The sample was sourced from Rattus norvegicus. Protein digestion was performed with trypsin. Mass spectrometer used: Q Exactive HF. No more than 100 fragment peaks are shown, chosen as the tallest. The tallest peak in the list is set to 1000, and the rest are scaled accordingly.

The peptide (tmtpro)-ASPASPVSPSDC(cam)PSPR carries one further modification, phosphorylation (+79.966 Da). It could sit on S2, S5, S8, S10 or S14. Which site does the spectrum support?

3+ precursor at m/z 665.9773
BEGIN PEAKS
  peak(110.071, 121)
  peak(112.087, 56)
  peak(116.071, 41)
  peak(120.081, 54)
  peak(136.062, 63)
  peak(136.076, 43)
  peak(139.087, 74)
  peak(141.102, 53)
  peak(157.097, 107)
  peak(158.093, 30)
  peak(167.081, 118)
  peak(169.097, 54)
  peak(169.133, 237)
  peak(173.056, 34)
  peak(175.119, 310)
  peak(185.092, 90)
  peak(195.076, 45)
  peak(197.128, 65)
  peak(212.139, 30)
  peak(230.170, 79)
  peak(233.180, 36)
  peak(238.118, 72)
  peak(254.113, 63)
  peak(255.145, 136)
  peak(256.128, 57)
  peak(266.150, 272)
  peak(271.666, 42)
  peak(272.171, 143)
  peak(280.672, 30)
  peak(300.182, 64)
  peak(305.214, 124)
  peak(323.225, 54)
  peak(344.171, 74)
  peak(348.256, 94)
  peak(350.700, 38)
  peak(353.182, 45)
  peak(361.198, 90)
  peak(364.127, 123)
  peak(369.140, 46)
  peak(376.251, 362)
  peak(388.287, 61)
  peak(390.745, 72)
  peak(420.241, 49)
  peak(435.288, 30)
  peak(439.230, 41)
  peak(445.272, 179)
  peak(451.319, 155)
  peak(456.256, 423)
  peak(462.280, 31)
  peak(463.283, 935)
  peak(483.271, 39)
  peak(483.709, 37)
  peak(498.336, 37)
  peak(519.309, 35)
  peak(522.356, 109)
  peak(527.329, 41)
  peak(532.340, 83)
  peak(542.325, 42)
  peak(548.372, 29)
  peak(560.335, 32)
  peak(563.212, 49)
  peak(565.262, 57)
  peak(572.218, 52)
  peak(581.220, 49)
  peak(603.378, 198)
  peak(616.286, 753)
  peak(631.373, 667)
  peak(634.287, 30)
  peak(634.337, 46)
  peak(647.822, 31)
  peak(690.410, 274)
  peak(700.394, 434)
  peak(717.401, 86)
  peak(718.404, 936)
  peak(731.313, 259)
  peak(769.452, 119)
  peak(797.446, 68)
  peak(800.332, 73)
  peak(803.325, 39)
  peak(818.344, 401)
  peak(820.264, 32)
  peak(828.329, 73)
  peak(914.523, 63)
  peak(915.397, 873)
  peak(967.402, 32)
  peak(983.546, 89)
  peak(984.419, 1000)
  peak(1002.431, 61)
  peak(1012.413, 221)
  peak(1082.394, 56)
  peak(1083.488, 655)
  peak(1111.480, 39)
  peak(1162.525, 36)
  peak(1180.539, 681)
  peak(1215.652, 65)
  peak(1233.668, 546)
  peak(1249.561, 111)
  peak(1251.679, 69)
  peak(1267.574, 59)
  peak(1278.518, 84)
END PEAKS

The ions y7 at 818.344 and y8 at 915.397 fit S8 and not S10. When tested against b5 at 718.404, b7 at 914.523 and y11 at 1278.518, the placement at S8 holds and the placement at S5 does not. b2 at 463.283, b4 at 631.373 and b5 at 718.404 can be matched with the modification on S8, but not with it on S2. Result: site S8, (tmtpro)-ASPASPVS(ph)PSDC(cam)PSPR.

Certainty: 99%
Marked peaks: y1 175.119, y2 272.171, y4 456.256, y5 616.286, y6 731.313, y7 818.344, y8 915.397, y9 1082.394, y11 1278.518, b1 376.251, b2 463.283, b3 560.335, b4 631.373, b5 718.404, b7 914.523, y1-17 158.093, y2-17 255.145, y4-17 439.230, y7-18 800.332, y9-98 984.419, y10-98 1083.488, y11-98 1180.539, y12-98 1267.574, y12-98(2+) 634.287, b2-18 445.272, b3-18 542.325, b5-18 700.394, b6-18 797.446, b8-98 983.546, a1 348.256, a2 435.288, a3 532.340, a4 603.378, a5 690.410, int. PA-28 141.102, int. SP-28 157.097, int. SP-18 167.081, int. PA 169.097, int. PV-28 169.133, int. SP 185.092, int. PV 197.128, int. SPA-18 238.118, int. SPA 256.128, int. PASP 353.182, int. PVS(ph) 364.127, imm. R-17 112.087, intact tag 305.214